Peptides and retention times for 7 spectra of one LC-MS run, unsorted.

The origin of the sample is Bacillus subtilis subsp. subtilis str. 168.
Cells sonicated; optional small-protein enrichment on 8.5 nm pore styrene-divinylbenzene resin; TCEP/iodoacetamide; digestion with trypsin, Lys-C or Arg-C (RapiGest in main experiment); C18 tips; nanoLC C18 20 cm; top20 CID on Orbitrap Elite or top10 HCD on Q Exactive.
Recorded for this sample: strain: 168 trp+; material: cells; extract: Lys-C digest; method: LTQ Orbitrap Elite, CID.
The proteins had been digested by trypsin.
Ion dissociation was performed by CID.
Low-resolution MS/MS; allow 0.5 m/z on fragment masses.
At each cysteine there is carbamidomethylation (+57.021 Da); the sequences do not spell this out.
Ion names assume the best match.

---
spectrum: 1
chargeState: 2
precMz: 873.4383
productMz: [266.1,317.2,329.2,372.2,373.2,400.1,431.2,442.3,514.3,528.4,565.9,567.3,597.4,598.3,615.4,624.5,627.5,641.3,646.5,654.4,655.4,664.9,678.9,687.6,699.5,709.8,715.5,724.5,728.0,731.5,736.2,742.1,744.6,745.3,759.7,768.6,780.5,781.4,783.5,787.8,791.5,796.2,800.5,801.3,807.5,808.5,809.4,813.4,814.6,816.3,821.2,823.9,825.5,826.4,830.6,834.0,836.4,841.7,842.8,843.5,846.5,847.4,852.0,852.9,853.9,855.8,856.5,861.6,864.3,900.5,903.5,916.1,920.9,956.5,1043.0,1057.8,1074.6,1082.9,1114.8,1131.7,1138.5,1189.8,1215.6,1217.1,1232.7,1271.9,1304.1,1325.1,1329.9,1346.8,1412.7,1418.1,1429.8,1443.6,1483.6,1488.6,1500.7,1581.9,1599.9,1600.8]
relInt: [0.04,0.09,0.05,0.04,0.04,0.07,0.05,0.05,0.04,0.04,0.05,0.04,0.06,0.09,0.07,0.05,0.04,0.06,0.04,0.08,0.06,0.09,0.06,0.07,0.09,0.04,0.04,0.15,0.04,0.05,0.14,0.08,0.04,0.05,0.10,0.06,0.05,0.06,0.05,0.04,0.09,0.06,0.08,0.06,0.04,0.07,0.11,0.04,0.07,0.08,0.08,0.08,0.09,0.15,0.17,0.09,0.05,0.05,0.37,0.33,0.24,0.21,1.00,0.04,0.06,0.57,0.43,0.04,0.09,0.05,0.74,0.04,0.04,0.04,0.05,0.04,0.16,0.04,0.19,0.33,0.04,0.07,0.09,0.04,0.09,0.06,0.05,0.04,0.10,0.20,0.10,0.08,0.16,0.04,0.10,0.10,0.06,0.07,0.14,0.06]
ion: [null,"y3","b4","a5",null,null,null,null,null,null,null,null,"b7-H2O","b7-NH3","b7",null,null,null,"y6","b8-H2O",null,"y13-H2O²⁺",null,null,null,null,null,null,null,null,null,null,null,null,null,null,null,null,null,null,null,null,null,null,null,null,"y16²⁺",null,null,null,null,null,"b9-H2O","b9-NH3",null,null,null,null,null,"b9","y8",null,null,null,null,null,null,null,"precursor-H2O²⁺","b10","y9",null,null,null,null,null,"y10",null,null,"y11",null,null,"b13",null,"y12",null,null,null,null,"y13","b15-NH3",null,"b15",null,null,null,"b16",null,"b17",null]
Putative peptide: GAEAANTGK[Carbamyl]GSLDDVAVK
How sure: 0.90
Could also be: n/a
Retention time: 56.4 min

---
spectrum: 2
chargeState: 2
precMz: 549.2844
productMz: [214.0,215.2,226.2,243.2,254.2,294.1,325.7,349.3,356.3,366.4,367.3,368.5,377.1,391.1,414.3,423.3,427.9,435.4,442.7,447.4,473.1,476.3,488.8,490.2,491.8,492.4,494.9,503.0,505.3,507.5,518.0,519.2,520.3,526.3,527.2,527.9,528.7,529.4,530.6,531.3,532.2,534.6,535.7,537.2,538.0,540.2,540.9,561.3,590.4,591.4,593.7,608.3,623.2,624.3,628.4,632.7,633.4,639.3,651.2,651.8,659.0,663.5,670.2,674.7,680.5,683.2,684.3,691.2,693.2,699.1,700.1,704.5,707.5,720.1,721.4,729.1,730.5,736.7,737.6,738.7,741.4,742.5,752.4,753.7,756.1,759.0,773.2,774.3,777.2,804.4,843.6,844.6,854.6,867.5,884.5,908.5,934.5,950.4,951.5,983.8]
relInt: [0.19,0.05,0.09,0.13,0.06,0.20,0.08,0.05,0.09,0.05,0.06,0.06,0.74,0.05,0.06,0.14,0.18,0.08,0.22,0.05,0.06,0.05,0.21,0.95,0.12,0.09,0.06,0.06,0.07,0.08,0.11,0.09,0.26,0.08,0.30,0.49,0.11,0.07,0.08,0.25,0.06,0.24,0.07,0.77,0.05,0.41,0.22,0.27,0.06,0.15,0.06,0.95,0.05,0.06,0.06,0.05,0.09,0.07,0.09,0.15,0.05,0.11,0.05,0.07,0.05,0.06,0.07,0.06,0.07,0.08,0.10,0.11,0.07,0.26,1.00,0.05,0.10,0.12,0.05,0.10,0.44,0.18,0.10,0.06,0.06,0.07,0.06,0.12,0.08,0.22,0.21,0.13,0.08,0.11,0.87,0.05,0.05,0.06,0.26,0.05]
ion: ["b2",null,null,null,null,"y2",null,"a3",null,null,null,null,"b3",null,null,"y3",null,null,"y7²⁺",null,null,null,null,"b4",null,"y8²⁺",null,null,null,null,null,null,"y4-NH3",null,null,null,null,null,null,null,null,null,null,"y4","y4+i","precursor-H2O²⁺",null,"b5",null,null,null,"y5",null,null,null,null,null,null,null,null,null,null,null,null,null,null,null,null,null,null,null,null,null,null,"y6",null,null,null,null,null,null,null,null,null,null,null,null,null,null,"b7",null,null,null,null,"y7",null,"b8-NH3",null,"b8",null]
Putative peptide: [Carbamyl]-AVYLANEFK
How sure: 0.90
Could also be: n/a
Retention time: 109.5 min

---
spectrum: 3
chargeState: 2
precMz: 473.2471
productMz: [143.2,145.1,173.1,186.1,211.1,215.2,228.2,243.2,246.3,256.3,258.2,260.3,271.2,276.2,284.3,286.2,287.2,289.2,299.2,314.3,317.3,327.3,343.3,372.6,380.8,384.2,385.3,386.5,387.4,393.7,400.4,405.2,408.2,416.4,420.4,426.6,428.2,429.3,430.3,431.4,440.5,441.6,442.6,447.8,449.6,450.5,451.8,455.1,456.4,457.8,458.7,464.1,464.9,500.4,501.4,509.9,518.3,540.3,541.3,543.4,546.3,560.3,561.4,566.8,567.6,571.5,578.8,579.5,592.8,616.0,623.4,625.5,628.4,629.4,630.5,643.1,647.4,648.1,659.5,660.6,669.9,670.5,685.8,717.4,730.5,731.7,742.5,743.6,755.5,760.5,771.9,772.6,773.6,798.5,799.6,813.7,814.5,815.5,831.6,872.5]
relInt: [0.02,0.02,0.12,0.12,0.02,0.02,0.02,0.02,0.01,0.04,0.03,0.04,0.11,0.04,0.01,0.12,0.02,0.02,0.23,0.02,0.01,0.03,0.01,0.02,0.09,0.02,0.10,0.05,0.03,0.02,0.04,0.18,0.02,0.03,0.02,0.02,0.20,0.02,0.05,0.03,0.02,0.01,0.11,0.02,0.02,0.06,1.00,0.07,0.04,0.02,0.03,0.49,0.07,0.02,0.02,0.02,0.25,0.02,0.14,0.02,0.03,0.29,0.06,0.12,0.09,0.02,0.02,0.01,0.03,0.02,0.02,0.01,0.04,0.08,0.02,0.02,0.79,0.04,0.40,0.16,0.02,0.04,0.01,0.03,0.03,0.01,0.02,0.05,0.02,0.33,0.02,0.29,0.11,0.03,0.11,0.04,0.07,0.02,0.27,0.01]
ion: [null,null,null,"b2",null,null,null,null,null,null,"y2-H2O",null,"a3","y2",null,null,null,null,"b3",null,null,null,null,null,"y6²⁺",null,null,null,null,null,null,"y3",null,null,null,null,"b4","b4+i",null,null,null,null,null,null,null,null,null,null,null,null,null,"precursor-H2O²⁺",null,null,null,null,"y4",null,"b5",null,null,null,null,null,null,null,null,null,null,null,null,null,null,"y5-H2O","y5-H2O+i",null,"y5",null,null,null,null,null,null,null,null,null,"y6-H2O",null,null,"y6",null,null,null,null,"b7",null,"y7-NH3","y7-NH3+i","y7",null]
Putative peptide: [Carbamyl]-AAIELEEK
How sure: 0.90
Could also be: n/a
Retention time: 67.3 min

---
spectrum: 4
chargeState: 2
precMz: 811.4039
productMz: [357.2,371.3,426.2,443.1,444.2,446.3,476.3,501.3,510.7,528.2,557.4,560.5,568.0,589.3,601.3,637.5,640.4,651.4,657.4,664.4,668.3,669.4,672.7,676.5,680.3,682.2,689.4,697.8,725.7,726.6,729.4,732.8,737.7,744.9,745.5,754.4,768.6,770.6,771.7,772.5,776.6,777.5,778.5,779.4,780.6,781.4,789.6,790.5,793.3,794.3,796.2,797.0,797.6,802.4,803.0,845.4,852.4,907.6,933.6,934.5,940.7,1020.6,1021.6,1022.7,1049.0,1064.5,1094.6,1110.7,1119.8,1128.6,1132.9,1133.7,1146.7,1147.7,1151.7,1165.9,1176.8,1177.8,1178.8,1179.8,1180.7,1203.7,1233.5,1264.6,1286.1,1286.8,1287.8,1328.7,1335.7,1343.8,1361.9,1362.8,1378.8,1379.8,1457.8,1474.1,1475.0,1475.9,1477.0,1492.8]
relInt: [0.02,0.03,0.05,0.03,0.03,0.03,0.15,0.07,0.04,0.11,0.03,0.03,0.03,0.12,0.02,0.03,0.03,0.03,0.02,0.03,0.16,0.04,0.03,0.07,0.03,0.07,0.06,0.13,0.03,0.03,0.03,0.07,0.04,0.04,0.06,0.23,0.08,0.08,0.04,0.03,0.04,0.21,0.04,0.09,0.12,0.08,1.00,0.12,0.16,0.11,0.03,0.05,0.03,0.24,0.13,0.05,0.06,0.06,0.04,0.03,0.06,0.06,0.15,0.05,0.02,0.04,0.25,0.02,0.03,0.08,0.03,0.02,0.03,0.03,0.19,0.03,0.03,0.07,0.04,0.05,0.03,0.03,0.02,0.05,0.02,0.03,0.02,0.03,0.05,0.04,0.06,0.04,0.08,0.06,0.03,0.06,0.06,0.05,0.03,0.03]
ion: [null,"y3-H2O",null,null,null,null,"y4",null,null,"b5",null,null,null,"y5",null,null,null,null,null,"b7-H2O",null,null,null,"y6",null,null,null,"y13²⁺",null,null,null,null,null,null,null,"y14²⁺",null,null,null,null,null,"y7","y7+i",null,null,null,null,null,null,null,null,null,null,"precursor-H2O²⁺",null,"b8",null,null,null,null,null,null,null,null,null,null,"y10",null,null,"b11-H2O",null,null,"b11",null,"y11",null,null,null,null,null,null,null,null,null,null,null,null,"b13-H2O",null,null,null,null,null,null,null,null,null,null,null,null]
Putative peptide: [Carbamyl]-AIDQGPGYTSISLEK
How sure: 0.85
Could also be: n/a
Retention time: 96.3 min

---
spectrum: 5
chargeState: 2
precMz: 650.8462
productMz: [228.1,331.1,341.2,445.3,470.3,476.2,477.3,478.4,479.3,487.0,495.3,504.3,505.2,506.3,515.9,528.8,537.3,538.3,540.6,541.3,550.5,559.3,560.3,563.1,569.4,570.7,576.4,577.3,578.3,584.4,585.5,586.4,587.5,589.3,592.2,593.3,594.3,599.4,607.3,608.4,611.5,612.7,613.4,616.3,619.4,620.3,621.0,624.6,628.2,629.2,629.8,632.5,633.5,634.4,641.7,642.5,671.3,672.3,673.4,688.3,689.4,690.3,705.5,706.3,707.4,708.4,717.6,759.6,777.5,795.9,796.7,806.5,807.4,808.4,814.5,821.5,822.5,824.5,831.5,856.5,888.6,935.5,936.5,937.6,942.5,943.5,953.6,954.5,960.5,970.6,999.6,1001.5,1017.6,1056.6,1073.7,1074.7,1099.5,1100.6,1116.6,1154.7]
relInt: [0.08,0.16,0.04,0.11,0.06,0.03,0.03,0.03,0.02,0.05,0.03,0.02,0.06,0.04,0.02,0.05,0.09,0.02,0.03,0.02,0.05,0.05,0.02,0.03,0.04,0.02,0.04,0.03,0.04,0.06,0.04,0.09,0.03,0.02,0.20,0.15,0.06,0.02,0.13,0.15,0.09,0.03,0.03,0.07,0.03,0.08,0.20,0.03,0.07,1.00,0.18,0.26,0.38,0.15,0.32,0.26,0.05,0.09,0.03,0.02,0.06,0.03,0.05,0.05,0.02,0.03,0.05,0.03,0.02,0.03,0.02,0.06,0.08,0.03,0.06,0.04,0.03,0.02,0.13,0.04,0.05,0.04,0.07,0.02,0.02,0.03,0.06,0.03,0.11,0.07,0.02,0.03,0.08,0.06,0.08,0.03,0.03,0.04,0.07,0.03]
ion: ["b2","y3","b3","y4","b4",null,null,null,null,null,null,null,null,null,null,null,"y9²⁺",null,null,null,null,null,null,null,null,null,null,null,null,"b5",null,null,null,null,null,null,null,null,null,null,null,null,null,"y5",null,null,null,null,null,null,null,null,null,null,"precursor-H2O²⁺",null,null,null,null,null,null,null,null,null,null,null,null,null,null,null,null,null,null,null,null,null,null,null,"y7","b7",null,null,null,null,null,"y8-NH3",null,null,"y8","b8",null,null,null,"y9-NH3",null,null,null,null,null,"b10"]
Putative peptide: LNLENTK[Carbamyl]NPSK
How sure: 0.90
Could also be: n/a
Retention time: 38.3 min

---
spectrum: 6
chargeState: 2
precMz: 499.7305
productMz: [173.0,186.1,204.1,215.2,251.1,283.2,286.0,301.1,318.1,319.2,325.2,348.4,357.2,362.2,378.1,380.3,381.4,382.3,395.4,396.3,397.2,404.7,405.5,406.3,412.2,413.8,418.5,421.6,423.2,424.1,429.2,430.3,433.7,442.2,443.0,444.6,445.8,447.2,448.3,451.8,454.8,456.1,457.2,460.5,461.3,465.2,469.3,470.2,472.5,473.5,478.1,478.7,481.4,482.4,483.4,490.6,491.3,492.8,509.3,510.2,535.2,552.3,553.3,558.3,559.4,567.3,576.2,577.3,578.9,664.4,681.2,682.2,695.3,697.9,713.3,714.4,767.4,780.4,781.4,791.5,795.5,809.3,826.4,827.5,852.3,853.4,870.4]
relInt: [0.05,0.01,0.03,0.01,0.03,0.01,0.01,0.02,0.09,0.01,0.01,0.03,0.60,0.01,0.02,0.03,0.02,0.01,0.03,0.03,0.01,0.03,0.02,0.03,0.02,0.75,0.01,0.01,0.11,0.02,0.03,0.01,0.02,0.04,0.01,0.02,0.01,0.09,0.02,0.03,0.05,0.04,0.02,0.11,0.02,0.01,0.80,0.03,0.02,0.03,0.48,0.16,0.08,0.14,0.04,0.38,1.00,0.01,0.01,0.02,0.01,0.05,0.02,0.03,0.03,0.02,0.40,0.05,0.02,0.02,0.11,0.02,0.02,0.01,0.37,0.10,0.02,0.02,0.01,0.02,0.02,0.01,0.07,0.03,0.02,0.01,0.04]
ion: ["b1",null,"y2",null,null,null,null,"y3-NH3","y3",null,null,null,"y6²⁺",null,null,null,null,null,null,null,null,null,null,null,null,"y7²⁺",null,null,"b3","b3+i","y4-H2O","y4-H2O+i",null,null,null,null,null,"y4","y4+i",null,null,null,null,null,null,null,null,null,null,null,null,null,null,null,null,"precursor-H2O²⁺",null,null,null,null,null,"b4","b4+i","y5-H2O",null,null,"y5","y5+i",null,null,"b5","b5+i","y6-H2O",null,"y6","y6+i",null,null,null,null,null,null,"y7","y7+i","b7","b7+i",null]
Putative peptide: [Carbamyl]-EIHEENGK
How sure: 0.90
Could also be: n/a
Retention time: 13.6 min

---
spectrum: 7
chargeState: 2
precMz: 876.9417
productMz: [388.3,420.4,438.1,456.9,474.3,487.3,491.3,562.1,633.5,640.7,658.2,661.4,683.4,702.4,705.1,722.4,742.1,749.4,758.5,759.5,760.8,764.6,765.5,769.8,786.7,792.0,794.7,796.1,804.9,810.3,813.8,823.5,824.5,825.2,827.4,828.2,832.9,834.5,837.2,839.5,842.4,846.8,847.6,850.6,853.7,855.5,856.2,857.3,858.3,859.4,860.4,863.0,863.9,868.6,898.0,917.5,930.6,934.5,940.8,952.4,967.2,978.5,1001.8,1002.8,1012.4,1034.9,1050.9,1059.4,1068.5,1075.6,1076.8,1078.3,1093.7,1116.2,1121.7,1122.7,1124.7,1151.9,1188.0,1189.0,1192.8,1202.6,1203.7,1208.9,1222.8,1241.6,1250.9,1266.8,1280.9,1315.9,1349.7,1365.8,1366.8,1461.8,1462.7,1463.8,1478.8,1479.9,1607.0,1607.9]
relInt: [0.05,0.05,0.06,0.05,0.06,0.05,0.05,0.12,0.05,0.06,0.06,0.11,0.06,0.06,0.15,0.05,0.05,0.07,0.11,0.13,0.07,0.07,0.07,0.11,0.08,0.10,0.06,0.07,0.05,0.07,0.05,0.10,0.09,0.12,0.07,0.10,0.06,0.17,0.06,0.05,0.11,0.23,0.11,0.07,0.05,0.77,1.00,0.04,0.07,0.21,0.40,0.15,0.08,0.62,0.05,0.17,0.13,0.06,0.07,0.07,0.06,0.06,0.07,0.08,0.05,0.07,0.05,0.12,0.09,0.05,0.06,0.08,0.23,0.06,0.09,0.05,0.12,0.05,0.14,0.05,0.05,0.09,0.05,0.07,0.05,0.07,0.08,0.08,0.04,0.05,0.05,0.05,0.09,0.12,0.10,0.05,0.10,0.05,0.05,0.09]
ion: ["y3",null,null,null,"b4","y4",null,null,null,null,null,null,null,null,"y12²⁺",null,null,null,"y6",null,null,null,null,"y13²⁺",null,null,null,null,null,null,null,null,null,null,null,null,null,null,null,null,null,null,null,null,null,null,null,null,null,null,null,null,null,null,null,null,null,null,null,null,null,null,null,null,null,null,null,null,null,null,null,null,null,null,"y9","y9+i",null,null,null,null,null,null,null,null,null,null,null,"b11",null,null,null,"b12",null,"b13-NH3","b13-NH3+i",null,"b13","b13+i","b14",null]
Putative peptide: [Carbamyl]-TAEEASSYIRDVIQK
How sure: 0.85
Could also be: n/a
Retention time: 120.1 min